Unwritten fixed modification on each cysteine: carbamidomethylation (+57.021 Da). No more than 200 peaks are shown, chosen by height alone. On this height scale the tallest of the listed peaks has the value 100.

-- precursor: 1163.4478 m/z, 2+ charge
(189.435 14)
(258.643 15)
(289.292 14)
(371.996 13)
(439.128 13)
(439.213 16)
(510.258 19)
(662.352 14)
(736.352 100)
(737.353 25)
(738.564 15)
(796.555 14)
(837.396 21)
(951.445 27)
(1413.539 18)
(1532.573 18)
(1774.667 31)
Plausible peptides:
1. LDYCSNCSDEMNTPEAYEK | high, 90%
Modifications: only the fixed ones
Elemental formula: C94H140N24O39S3
Precursor mass error: -2.6 ppm
Matched intensity: 65%
Bonds covered: 6 of 18
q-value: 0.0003
Source protein: Glucose-6-phosphate 1-dehydrogenase (zwf, A0ABN3ZDJ3)
Taxon: Bacillus atrophaeus
Peak identities:
ion	m/z
internal-DYC	439.128
y3	439.213
y4	510.258
y6	736.352
y6 13C	737.353
y7	837.396
y8	951.445
y15	1774.667

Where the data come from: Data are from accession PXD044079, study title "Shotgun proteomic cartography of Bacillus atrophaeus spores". The specimen is from Bacillus atrophaeus ATCC 9372. The sample: strain: ATCC 9372; material: spores; extract: SDS-PAGE single band, trypsin digest. The protease used was trypsin. Instrument: Q Exactive HF.